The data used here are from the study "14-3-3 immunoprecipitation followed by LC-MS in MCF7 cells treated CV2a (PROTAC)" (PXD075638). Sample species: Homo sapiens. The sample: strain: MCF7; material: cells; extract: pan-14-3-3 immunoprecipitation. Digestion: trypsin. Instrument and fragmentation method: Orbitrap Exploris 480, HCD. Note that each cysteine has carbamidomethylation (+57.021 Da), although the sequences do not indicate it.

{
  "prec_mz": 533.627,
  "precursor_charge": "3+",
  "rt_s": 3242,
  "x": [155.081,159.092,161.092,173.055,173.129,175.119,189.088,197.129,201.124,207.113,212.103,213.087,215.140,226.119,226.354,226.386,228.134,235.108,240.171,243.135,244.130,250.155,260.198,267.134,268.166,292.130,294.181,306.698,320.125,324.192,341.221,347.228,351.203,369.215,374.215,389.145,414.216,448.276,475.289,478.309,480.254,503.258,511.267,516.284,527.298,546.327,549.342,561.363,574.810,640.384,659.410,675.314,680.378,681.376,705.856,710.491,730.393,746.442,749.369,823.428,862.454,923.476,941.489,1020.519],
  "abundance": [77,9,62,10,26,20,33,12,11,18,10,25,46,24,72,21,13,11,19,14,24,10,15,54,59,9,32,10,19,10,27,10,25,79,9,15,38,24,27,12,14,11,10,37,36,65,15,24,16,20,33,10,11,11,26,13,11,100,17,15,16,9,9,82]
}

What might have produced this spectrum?
LYHLIPDGEITSIK, very likely

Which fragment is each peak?
260.198  y2
347.228  y3
369.215  b6++
374.215  y7++
414.216  b3
448.276  y4
480.254  y9++
527.298  b4
561.363  y5
640.384  b5
730.393  y7-NH3
862.454  y8
941.489  y9-H2O
1020.519  b9-H2O
Probably mixed in: DGFSLASQLK (2+, m/z 533.28): b2 173.055, b3 320.125, y4 475.289, y5 546.327, y6 659.410, y7 746.442